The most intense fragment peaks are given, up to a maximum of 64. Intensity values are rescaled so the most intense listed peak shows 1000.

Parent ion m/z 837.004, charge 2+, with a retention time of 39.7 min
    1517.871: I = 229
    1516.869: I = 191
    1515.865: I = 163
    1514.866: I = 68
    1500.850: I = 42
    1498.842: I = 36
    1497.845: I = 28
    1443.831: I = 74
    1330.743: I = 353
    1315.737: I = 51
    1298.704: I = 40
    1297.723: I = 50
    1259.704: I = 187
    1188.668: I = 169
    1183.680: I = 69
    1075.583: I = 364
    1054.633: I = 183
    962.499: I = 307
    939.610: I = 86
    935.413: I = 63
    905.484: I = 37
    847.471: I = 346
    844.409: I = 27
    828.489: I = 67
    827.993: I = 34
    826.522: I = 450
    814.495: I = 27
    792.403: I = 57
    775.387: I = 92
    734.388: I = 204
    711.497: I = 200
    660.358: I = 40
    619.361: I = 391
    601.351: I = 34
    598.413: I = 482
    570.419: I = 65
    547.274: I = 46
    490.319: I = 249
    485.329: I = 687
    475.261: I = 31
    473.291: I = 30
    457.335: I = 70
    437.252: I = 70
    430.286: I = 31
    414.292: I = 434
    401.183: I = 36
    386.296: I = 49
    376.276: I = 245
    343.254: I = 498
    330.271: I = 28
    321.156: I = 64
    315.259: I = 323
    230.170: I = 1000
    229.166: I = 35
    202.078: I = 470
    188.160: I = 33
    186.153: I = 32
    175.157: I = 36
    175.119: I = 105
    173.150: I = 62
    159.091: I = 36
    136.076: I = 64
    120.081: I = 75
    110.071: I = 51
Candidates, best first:
#1 [TMT6plex]-IAAIIDIDENK[TMT6plex], 0.90
Chemical formula: C69[13C]8H131N15[15N]2O23
Calculated monoisotopic mass: 1671.9813 Da
Explained intensity: 75%
Backbone bonds with an ion: 10 of 10
Observed mass: 1671.993 Da
Residues the ladder does not order: none
Fragment assignments:
230.17 → intact tag
315.26 → a1
343.25 → b1
376.28 → y1
386.30 → a2
414.29 → b2
457.34 → a3
473.29 → y2-NH3
485.33 → b3
490.32 → y2
570.42 → a4
598.41 → b4
601.35 → y3-H2O
619.36 → y3
711.50 → b5
734.39 → y4
826.52 → b6
827.99 → p-H2O²⁺
828.49 → p-NH3²⁺
847.47 → y5
939.61 → b7
962.50 → y6
1054.63 → b8
1075.58 → y7
1183.68 → b9
1188.67 → y8
1259.70 → y9
1297.72 → b10
1330.74 → y10

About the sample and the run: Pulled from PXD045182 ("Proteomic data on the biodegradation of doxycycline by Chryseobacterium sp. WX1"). Material from Chryseobacterium sp. P567 was analysed. Cells lysed in 8 M urea/1% SDS with sonication, BCA quantified, reduced, alkylated, digested; peptides TMT-labelled, pooled, fractionated by high-pH C18 UPLC; fractions analysed on Orbitrap Exploris 480. The sample: strain: WX1; material: cells; time: 24 h; medium: doxycycline degradation medium. The digest was prepared with trypsin. Fragmentation: HCD; instrument: Orbitrap Exploris 480.